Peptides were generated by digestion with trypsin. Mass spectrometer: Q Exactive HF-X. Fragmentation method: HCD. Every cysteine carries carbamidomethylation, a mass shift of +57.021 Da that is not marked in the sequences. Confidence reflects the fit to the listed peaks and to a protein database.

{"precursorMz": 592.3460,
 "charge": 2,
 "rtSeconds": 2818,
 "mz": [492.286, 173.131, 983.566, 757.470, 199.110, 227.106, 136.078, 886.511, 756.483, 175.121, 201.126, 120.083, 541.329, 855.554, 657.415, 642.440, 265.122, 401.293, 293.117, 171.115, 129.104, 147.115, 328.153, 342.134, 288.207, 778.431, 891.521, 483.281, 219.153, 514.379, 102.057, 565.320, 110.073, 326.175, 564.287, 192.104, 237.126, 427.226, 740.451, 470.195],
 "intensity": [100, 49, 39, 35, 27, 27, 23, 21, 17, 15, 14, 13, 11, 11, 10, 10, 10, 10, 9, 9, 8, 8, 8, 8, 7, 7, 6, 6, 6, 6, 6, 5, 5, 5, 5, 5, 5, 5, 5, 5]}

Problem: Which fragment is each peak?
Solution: 102.057 -> immonium E, 173.131 -> a2, 175.121 -> y1, 199.110 -> int. PE-CO, 201.126 -> b2, 227.106 -> int. PE, 288.207 -> y2, 342.134 -> int. PED, 401.293 -> y3, 427.226 -> b4, 470.195 -> int. PEDQ, 483.281 -> y8-H2O(2+), 492.286 -> y8(2+), 514.379 -> y4, 642.440 -> y5, 757.470 -> y6, 886.511 -> y7, 983.566 -> y8

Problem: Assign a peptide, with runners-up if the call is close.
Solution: SLPEDQIIIR
Assignment confidence: 99%

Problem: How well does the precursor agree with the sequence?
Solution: m/z calculated: 592.3377. Resulting error: +14.0 ppm.

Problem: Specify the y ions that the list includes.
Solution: y1, y2, y3, y4, y5, y6, y7 and y8.

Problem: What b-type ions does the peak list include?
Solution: b2 and b4.

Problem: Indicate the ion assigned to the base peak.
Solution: That peak, m/z 492.286, is y8(2+): the last 8 residues (PEDQIIIR), charge 2+.